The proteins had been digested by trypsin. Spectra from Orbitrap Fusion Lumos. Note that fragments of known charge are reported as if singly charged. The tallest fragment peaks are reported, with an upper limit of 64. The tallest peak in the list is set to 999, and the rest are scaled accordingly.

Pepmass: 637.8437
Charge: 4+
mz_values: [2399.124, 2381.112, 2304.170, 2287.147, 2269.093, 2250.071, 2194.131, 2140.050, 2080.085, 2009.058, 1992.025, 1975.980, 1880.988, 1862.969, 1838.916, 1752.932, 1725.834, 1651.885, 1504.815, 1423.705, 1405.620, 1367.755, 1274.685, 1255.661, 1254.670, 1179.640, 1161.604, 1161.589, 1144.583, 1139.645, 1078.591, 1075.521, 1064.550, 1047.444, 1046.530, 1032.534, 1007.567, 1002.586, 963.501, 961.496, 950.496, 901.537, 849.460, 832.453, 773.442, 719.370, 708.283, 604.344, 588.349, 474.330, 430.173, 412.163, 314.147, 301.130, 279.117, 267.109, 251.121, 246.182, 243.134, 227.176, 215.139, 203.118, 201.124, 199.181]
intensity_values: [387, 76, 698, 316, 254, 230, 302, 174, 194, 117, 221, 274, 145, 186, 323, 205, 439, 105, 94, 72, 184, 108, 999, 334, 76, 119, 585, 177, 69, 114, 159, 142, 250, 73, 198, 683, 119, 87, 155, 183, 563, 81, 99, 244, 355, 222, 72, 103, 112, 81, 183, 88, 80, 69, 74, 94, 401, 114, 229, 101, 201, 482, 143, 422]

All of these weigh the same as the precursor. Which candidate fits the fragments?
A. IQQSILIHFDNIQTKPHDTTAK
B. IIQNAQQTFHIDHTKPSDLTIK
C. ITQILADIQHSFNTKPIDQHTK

Candidate B: IIQNAQQTFHIDHTKPSDLTIK. Number of matched b and y ions: 2 for A, 16 for B and 2 for C.

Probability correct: 0.99
Interpreted peaks: y4 = 474.33 | y7 = 773.44 | y8 = 901.54 | y9 = 1002.59 | y10 = 1139.65 | y11 = 1254.67 | y12 = 1367.76 | y13 = 1504.82 | y14 = 1651.89 | y15 = 1752.93 | y16 = 1880.99 | y17 = 2009.06 | y18 = 2080.09 | y19 = 2194.13 | y20(2+) = 1161.59 | b2 = 227.18 | y16-H2O = 1862.97 | y17-NH3 = 1992.03 | y20-H2O = 2304.17 | a2 = 199.18 | p(2+) = 1274.69 | int. QNA = 314.15